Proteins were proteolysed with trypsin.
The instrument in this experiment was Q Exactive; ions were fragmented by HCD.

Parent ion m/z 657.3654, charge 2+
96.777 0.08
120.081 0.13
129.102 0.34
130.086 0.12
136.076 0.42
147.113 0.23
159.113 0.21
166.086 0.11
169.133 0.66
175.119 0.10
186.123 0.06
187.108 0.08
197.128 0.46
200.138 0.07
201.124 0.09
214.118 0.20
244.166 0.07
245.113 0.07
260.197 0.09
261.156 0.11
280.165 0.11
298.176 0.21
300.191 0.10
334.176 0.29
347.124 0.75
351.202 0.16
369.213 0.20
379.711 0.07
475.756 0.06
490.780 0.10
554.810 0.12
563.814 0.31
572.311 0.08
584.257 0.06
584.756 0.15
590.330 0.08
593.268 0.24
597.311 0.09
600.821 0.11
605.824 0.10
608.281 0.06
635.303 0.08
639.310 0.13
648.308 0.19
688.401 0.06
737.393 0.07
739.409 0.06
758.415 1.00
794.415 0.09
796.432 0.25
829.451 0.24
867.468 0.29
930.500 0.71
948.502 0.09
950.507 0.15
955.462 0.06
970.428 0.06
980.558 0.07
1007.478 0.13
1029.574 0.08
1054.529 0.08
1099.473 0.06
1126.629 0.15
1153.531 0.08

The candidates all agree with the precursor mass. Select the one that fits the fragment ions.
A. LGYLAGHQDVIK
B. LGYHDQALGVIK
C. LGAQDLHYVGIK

(A)
Match counts for b and y ions: 12 for A, 9 for B and 5 for C.

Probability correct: 99%
Peak identities: {"136.076": "imm(Y)", "129.102": "y1-H2O", "867.468": "y8", "334.176": "b3", "796.432": "y7", "147.113": "y1", "130.086": "y1-NH3", "600.821": "y11++", "490.780": "y9++", "260.197": "y2", "572.311": "y10++", "1054.529": "b10", "980.558": "y9", "955.462": "b9", "739.409": "y6"}